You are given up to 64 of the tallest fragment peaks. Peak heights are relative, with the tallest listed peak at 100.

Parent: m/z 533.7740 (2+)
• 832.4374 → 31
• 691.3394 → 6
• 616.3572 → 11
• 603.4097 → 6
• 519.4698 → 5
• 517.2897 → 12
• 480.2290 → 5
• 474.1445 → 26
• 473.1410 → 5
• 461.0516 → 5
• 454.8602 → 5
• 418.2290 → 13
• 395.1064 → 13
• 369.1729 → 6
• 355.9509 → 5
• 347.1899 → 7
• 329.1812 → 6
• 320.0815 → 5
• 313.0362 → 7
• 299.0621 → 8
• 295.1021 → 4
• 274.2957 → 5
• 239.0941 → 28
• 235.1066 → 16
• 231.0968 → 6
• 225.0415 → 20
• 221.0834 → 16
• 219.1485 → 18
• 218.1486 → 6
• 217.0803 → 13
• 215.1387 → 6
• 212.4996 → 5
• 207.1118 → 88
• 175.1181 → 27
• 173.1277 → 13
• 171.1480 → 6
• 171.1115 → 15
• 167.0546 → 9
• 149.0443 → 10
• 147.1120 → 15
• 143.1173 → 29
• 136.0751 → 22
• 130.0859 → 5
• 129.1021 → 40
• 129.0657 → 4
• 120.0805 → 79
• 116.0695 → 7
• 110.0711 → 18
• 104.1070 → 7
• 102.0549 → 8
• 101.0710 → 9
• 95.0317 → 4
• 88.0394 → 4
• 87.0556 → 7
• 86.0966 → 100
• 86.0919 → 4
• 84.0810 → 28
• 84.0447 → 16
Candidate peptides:
1) SFSEVVAEAK (99%)
Modifications: none | Precursor error: -0.7 ppm | Share of listed intensity explained: 42% | Cleavages seen: 7 of 9 | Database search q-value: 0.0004
Interpreted peaks: {"Imm-E-H2O": 84.0447, "Imm-K-NH3": 84.0810, "Imm-E": 102.0549, "Imm-F": 120.0805, "y(1)-H2O": 129.1021, "y(1)-NH3": 130.0859, "y(1)": 147.1120, "a(2)": 207.1118, "y(2)": 218.1486, "b(2)": 235.1066, "y(3)-H2O": 329.1812, "y(3)": 347.1899, "y(4)": 418.2290, "y(5)": 517.2897, "y(6)": 616.3572, "y(8)": 832.4374}

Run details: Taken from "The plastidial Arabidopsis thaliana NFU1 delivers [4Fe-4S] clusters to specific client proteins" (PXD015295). Source species: Arabidopsis thaliana. The sample: material: seedlings; time: 14 days; extract: anti-GFP co-immunoprecipitate. Proteolytic enzyme: trypsin. The measurements were made on Q Exactive. Fragment m/z values are singly charged equivalents where a charge could be assigned, and as recorded otherwise.